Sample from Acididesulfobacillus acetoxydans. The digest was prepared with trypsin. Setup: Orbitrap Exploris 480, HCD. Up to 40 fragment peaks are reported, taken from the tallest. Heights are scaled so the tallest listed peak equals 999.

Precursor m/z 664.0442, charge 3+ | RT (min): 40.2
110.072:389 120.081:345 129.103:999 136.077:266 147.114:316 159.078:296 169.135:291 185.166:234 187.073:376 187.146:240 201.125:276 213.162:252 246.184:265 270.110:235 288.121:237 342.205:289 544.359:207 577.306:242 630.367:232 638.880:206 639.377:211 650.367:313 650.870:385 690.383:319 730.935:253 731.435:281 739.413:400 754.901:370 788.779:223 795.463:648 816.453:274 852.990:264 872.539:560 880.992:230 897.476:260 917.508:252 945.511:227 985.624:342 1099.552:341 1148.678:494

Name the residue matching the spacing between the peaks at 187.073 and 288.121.
The match is threonine (T): gap 101.048, residue mass 101.048.

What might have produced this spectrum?
GETLEALQYLTNLAVAKR (firm)

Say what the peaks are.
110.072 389 n/a
120.081 345 n/a
129.103 999 n/a
136.077 266 immonium Y
147.114 316 n/a
159.078 296 a2
169.135 291 n/a
185.166 234 n/a
187.073 376 b2
187.146 240 n/a
201.125 276 n/a
213.162 252 n/a
246.184 265 n/a
270.110 235 b3-H2O
288.121 237 b3
342.205 289 n/a
544.359 207 y5
577.306 242 n/a
630.367 232 y11-NH3^2+
638.880 206 y11^2+
639.377 211 y11^2+ isotope
650.367 313 n/a
650.870 385 n/a
690.383 319 n/a
730.935 253 y13^2+
731.435 281 y13^2+ isotope
739.413 400 n/a
754.901 370 n/a
788.779 223 n/a
795.463 648 y14^2+
816.453 274 n/a
852.990 264 n/a
872.539 560 y8
880.992 230 n/a
897.476 260 n/a
917.508 252 n/a
945.511 227 n/a
985.624 342 y9
1099.552 341 n/a
1148.678 494 y10

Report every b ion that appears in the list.
b2 and b3.

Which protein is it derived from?
RNA-binding protein KhpB (khpB, A0A8S0W1S5), residues 108 to 125.